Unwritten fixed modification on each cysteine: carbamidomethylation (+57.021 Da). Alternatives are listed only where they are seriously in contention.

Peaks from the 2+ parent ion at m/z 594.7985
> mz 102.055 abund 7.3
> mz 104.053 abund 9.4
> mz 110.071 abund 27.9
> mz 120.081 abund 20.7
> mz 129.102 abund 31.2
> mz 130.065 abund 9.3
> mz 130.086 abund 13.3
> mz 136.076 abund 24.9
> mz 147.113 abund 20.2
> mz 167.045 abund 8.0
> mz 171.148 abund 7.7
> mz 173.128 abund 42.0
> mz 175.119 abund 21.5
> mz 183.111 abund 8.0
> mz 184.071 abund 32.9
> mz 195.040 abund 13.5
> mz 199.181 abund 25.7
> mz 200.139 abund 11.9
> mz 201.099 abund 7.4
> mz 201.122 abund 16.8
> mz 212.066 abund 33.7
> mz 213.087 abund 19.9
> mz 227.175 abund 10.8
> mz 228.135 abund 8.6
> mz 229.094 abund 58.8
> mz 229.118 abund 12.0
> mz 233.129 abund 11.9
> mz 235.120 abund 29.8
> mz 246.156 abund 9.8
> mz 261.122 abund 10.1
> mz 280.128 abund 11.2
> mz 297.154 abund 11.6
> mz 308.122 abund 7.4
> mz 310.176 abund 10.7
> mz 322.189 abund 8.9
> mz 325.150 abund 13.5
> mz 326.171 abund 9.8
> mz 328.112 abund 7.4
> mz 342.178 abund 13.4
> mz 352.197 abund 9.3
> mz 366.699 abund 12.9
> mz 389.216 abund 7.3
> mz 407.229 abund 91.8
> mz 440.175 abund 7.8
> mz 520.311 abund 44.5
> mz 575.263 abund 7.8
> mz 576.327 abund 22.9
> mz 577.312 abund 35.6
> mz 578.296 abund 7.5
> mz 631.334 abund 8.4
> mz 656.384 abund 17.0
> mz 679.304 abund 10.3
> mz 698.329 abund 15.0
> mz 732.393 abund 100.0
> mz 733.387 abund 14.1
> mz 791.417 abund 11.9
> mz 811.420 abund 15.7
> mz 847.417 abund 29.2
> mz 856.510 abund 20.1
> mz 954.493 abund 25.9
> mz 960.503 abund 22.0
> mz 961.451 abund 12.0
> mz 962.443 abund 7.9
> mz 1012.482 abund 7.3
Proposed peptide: NNLDPDLPYK
ID confidence: near certain
PTMs: none; Chemical formula: C53H81N13O18; Precursor mass error: +0.2 ppm; Bonds covered: 7 of 9; Source protein: Dehydrogenase/reductase SDR family member 7 (Dhrs7, Q9CXR1); Order not shown by the fragments: P5-D6
Peak identities: 129.102 y1-H2O; 130.086 y1-NH3; 136.076 imm(Y); 147.113 y1; 200.139 internal NL-CO; 201.099 a2; 201.122 internal LD-CO; 212.066 b2-NH3; 213.087 internal DP; 228.135 internal NL; 229.094 b2; 229.118 internal LD; 233.129 internal PY-CO; 261.122 internal PY; 310.176 y2; 325.150 b3-NH3; 326.171 internal LDP; 328.112 internal DPD; 342.178 b3; 366.699 y6²⁺; 389.216 y3-H2O; 407.229 y3; 440.175 b4-NH3; 520.311 y4; 732.393 y6; 847.417 y7; 960.503 y8

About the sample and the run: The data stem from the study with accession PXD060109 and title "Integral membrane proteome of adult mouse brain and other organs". The sample analysed here came from Mus musculus. Sample conditions: genotype: wild type; material: intestine; extract: integral membrane fraction (carbonate-extracted); time: adult. The peptides result from digestion with trypsin.